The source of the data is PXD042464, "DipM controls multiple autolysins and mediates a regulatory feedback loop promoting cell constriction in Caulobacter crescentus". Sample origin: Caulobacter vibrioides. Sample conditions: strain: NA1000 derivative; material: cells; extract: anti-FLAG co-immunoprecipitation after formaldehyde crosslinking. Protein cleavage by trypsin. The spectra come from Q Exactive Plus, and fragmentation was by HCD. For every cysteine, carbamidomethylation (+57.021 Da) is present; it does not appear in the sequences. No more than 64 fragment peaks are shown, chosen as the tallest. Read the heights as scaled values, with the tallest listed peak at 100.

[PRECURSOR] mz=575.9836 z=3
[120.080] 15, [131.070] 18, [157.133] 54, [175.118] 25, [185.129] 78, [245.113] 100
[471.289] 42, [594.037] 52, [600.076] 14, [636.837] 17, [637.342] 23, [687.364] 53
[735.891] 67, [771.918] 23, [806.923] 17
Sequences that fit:
1) LAAPTTDDARLPMVVR - fairly high, 90%
Mods: none | Calculated mass: 1724.9243 Da | Explained intensity: 63% | Backbone bonds with an ion: 7 of 15 | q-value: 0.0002 | Species: Caulobacter vibrioides
Fragment ions:
[120.080] 15 = ?, [131.070] 18 = ?, [157.133] 54 = a2, [175.118] 25 = y1, [185.129] 78 = b2, [245.113] 100 = ?
[471.289] 42 = y8 2+, [594.037] 52 = ?, [600.076] 14 = ?, [636.837] 17 = y11 2+, [637.342] 23 = y11 2+ isotope, [687.364] 53 = y12 2+
[735.891] 67 = y13 2+, [771.918] 23 = ?, [806.923] 17 = y15 2+